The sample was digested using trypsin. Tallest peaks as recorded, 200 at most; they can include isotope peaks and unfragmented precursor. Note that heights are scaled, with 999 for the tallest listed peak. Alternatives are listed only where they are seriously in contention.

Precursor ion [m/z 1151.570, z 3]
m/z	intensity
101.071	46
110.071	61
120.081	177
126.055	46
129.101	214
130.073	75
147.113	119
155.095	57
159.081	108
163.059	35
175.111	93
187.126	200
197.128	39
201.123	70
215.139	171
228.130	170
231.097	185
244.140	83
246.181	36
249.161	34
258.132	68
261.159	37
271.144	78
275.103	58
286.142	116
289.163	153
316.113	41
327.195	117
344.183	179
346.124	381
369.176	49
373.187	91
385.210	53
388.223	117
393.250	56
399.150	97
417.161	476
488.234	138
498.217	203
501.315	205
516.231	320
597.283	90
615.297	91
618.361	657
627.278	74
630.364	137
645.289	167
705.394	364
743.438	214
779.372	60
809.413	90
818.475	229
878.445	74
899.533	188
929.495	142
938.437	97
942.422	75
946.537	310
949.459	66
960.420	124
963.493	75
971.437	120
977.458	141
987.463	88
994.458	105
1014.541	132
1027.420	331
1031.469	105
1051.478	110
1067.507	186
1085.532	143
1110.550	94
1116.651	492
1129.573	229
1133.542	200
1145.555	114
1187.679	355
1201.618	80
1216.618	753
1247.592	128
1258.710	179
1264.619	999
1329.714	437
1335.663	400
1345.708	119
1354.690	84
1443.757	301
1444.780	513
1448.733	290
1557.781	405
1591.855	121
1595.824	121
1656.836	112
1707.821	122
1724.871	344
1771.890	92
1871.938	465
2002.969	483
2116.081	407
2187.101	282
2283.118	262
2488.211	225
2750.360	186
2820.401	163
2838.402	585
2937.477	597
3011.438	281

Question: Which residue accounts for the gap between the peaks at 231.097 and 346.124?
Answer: The observed gap, 115.027, agrees with the residue mass of aspartate (D), 115.027.

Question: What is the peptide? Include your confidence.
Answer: TEDAVVSSDFLGDTHSSIFDAAAGIQLSPQFVK 0.99

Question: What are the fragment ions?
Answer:
101.071  immonium Q
110.071  immonium H
120.081  immonium F
129.101  y1-H2O
147.113  y1
197.128  y3 2+
231.097  b2
246.181  y2
261.159  y4 2+
286.142  DAV internal
316.113  EDA internal
346.124  b3
373.187  PQF internal
385.210  DAVV internal
393.250  y3
399.150  b4-H2O
417.161  b4
488.234  a5
498.217  b5-H2O
516.231  b5
597.283  b6-H2O
615.297  b6
618.361  y5
705.394  y6
818.475  y7
946.537  y8
1116.651  y10
1145.555  precursor-H2O 3+
1187.679  y11
1201.618  y23 2+
1258.710  y12
1444.780  y14
1591.855  y15
2820.401  y27-H2O
2838.402  y27
2937.477  y28

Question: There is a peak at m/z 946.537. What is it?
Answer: Ion: y8. m/z: 946.537. Corresponds to the last 8 residues (QLSPQFVK), charge 1+.

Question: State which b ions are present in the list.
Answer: b2, b3, b4, b5 and b6.

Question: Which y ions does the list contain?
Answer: y1, y2, y3, y4, y5, y6, y7, y8, y10, y11, y12, y14, y15, y23, y27 and y28.